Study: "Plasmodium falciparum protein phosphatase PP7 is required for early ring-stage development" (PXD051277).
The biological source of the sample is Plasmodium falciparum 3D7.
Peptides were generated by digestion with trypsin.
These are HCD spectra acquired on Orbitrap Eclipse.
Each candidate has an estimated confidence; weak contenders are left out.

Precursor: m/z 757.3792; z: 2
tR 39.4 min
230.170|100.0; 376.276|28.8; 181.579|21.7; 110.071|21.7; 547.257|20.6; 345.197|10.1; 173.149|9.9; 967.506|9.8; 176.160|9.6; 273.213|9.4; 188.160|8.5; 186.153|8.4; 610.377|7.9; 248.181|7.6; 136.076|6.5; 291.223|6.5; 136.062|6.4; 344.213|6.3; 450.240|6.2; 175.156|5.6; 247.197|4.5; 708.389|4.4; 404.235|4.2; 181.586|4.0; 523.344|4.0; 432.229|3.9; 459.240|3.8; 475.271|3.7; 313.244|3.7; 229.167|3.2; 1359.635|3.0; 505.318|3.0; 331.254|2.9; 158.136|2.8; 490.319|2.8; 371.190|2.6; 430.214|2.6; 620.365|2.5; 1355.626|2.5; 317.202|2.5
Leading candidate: (tmt)-DSN(deam)NNESFK(tmt), very high, 99%
PTMs: a TMT 6/10/11-plex tag on the N-terminus, deamidation on N3 and a TMT 6/10/11-plex tag on K9; Molecular formula: C58[13C]8H102N14[15N]2O24; Theoretical neutral mass: 1512.7462 Da; Mass error: -1.6 ppm; Share of listed intensity explained: 51%; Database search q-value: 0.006; Measured neutral mass: 1512.744 Da; Residues whose order the peaks leave open: N4-E6
Marked peaks:
* 230.17 = tag ion
* 317.20 = a1
* 345.20 = b1
* 376.28 = y1
* 404.24 = a2
* 432.23 = b2
* 523.34 = y2
* 547.26 = b3
* 610.38 = y3
* 967.51 = y6